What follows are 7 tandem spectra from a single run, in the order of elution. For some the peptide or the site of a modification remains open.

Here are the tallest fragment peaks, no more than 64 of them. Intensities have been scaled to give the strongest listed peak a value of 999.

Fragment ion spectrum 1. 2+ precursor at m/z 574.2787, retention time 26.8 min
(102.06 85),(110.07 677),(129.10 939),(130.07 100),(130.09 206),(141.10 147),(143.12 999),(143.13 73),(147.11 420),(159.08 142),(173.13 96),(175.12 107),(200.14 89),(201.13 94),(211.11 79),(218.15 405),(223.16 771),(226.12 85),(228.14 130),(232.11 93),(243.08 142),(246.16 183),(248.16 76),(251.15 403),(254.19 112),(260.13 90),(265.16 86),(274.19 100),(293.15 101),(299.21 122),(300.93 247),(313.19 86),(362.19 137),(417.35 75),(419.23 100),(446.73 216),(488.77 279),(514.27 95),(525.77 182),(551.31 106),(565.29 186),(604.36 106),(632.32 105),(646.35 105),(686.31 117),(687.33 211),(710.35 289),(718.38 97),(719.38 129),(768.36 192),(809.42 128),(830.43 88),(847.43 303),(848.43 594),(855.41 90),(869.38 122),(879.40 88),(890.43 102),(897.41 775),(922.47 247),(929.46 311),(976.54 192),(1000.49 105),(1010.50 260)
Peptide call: HIEYETEAR [very high]
Matched intensity: 27%
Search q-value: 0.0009
Measured neutral mass: 1146.543 Da
Assignments: 102.06 = imm. E, 110.07 = imm. H, 175.12 = y1, 223.16 = a2, 246.16 = y2, 251.15 = b2, 362.19 = b3-H2O, 768.36 = y6, 879.40 = y7-H2O, 897.41 = y7, 1010.50 = y8

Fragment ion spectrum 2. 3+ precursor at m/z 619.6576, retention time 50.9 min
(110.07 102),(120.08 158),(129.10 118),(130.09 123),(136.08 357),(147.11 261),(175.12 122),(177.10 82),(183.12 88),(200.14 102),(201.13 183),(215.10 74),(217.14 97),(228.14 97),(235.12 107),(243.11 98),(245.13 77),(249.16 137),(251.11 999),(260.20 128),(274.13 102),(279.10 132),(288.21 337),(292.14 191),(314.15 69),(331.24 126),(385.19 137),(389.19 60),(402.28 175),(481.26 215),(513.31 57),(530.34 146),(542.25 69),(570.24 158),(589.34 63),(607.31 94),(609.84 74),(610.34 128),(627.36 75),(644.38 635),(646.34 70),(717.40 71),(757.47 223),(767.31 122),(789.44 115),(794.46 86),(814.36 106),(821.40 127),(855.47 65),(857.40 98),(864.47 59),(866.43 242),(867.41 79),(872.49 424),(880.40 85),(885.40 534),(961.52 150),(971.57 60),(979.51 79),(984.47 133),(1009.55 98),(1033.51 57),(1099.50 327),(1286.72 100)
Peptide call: DYGPHPFAVDLNQAAIK via the M+1 peak [very high]
Matched intensity: 69%
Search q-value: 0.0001
Species: Leuconostoc gasicomitatum
Measured neutral mass: 1855.951 Da (M+1 peak)
Assignments: 110.07 = imm. H, 120.08 = imm. F, 129.10 = y1-H2O, 130.09 = y1-NH3, 136.08 = imm. Y, 147.11 = y1, 200.14 = LN-CO internal, 215.10 = VD internal, 217.14 = PF-CO internal, 228.14 = LN internal, 235.12 = PH internal, 243.11 = NQ internal, 245.13 = PF internal, 251.11 = a2, 260.20 = y2, 279.10 = b2, 292.14 = GPH internal, 314.15 = NQA internal, 331.24 = y3, 385.19 = NQAA internal, 402.28 = y4, 513.31 = y5-NH3, 530.34 = y5, 570.24 = b5, 627.36 = y6-NH3, 644.38 = y6, 757.47 = y7, 789.44 = y15++, 814.36 = b7, 855.47 = y8-NH3, 857.40 = a8, 872.49 = y8, 885.40 = b8, 971.57 = y9, 984.47 = b9, 1099.50 = b10, 1286.72 = y12

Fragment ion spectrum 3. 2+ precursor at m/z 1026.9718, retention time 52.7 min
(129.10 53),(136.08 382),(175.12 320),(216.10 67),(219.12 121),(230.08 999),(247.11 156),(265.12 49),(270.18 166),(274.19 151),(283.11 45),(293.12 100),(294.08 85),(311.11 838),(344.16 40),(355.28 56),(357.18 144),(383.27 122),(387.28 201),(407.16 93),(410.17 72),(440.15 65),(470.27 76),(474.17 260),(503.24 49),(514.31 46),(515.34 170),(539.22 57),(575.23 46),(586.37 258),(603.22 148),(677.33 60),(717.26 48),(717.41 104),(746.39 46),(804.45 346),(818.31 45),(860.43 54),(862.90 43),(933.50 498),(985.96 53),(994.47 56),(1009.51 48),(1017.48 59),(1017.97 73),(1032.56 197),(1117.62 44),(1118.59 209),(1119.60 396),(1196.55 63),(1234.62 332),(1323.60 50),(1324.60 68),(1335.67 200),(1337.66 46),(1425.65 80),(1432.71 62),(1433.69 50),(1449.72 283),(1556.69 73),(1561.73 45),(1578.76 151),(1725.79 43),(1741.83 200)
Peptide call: YM[Oxidation]YENTDSVESMAQLVR via the M+1 peak [very high]
Matched intensity: 67%
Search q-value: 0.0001
Measured neutral mass: 2051.929 Da (M+1 peak)
Assignments: 136.08 = imm. Y, 175.12 = y1, 216.10 = NT internal, 247.11 = b2-CH4SO, 265.12 = YE-CO internal, 274.19 = y2, 283.11 = a2, 293.12 = YE internal, 311.11 = b2, 387.28 = y3, 407.16 = YEN internal, 410.17 = b3-CH4SO, 440.15 = M[Oxidation]YE internal, 474.17 = b3, 515.34 = y4, 539.22 = b4-CH4SO, 575.23 = a4, 586.37 = y5, 603.22 = b4, 717.26 = b5, 717.41 = y6, 804.45 = y7, 818.31 = b6, 862.90 = y15-NH3++, 933.50 = y8, 994.47 = p-CH4SO++, 1032.56 = y9, 1119.60 = y10, 1234.62 = y11, 1335.67 = y12, 1449.72 = y13, 1561.73 = y14-NH3, 1578.76 = y14, 1741.83 = y15

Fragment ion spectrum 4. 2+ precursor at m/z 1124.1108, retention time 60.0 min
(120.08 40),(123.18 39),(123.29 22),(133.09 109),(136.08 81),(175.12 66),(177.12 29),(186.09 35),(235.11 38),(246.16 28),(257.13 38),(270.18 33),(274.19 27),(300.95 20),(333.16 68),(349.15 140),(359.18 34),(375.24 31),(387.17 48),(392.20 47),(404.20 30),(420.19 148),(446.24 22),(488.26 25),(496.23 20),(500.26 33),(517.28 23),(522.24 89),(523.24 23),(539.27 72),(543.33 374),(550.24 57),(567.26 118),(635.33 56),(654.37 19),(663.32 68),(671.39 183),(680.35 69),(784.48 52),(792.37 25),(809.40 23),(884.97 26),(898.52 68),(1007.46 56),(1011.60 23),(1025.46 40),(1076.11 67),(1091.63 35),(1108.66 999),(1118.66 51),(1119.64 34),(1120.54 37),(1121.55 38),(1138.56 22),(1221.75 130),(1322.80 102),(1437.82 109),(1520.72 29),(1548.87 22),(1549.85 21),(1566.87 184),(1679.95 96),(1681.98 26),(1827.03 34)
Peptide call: YANAFIEDTLPLNIQPATVR via the M+1 peak [very high]
Matched intensity: 81%
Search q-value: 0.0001
Measured neutral mass: 2246.207 Da (M+1 peak)
Assignments: 120.08 = imm. F, 136.08 = imm. Y, 175.12 = y1, 186.09 = AN internal, 235.11 = b2, 257.13 = ANA internal, 274.19 = y2, 333.16 = NAF internal, 349.15 = b3, 375.24 = y3, 392.20 = a4, 404.20 = ANAF internal, 420.19 = b4, 539.27 = a5, 543.33 = y5, 550.24 = b5-NH3, 567.26 = b5, 654.37 = y6-NH3, 663.32 = b6-NH3, 671.39 = y6, 680.35 = b6, 784.48 = y7, 792.37 = b7-NH3, 809.40 = b7, 898.52 = y8, 1007.46 = b9-H2O, 1011.60 = y9, 1025.46 = b9, 1091.63 = y10-NH3, 1108.66 = y10, 1120.54 = b10-H2O, 1121.55 = b10-H2O M+1, 1138.56 = b10, 1221.75 = y11, 1322.80 = y12, 1437.82 = y13, 1548.87 = y14-H2O, 1549.85 = y14-NH3, 1566.87 = y14, 1679.95 = y15, 1827.03 = y16

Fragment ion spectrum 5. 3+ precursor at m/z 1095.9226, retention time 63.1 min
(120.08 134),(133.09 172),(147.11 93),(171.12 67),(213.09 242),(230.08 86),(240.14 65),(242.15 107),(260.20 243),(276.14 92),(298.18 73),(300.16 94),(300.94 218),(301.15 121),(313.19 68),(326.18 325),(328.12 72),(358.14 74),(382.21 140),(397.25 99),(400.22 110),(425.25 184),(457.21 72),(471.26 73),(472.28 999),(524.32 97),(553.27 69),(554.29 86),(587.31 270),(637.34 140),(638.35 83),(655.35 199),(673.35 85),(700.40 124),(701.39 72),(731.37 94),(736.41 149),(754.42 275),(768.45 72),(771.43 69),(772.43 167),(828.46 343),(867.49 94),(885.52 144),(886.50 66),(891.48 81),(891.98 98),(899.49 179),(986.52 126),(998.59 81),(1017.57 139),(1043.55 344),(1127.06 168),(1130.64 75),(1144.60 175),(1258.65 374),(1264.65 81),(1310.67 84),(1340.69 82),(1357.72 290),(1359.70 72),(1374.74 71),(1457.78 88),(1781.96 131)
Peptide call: VAAASATTVLIDNFQPDLVVNTGSAGALDPDLK via the M+2 peak [high]
Matched intensity: 76%
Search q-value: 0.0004
Measured neutral mass: 3284.746 Da (M+2 peak)
Assignments: 120.08 = imm. F, 147.11 = y1, 171.12 = b2, 213.09 = PD internal, 230.08 = DN internal, 242.15 = b3, 260.20 = y2, 276.14 = FQ internal, 300.16 = ALD internal, 301.15 = AAAS internal, 313.19 = b4, 326.18 = PDL internal, 328.12 = DPD internal, 382.21 = b5-H2O, 400.22 = b5, 425.25 = PDLV internal, 471.26 = b6, 472.28 = y4, 524.32 = PDLVV internal, 554.29 = b7-H2O, 587.31 = y5, 655.35 = b8-H2O, 673.35 = b8, 700.40 = y6, 754.42 = b9-H2O, 771.43 = y7, 772.43 = b9, 828.46 = y8, 867.49 = b10-H2O, 885.52 = b10, 891.48 = y18++, 891.98 = y18++ M+1, 899.49 = y9, 986.52 = y10, 998.59 = b11, 1043.55 = y11, 1144.60 = y12, 1258.65 = y13, 1340.69 = y14-NH3, 1357.72 = y14, 1374.74 = b14, 1781.96 = y18

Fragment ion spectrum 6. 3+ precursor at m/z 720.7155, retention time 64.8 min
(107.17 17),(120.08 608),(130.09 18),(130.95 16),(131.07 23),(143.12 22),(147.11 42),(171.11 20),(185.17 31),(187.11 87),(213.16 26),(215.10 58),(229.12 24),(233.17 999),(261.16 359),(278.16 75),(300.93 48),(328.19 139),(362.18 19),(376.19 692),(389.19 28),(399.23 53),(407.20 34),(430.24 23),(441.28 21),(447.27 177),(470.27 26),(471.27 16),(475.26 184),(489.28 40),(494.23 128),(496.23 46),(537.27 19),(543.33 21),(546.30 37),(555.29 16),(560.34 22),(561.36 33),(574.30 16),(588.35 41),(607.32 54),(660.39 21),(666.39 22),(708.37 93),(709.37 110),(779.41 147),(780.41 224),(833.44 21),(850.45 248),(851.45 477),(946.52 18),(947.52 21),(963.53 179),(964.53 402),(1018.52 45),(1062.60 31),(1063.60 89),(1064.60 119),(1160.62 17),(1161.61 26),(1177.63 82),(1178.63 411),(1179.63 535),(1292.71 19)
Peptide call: unidentified
Measured neutral mass: 2159.125 Da

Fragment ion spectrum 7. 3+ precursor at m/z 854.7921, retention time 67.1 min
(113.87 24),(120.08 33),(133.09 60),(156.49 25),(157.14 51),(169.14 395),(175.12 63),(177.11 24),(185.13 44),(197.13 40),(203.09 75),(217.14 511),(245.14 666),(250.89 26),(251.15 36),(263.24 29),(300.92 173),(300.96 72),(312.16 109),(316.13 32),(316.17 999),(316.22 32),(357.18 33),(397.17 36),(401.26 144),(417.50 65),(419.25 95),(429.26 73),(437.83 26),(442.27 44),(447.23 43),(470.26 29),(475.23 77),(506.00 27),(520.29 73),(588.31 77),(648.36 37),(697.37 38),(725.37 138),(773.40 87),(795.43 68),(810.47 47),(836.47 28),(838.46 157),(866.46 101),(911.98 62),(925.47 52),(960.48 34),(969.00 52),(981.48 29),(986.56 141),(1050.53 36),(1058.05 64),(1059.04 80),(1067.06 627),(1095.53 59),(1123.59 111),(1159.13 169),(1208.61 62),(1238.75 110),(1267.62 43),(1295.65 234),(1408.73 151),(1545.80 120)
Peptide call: LMALPVDYLHLSLNDAFQTPFR via the M+1 peak [very high]
Matched intensity: 78%
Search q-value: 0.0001
Species: Leuconostoc gasicomitatum
Measured neutral mass: 2561.354 Da (M+1 peak)
Assignments: 120.08 = imm. F, 157.14 = AL-CO internal, 169.14 = PV-CO internal, 175.12 = y1, 185.13 = AL internal, 197.13 = PV internal, 203.09 = MA internal, 217.14 = a2, 245.14 = b2, 251.15 = LH internal, 312.16 = PVD internal, 316.17 = b3, 401.26 = a4, 419.25 = y3, 429.26 = b4, 475.23 = PVDY internal, 520.29 = y4, 588.31 = PVDYL internal, 648.36 = y5, 725.37 = PVDYLH internal, 773.40 = y13++, 795.43 = y6, 866.46 = y7, 960.48 = y16-NH3++, 969.00 = y16++, 981.48 = y8, 1058.05 = y18-H2O++, 1067.06 = y18++, 1095.53 = y9, 1123.59 = y19++, 1159.13 = y20++, 1208.61 = y10, 1295.65 = y11, 1408.73 = y12, 1545.80 = y13

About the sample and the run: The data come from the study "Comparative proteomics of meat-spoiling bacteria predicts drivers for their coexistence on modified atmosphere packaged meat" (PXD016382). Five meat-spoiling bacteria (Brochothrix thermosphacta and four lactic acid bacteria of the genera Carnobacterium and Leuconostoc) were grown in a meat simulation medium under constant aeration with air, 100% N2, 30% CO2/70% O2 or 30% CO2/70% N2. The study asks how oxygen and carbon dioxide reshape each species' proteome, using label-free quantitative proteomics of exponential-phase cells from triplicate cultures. Sample details: material: bacterial cells; medium: meat simulation medium; time: exponential growth phase. For digestion, trypsin was used. The spectra come from Q Exactive HF-X, and fragmentation was by HCD.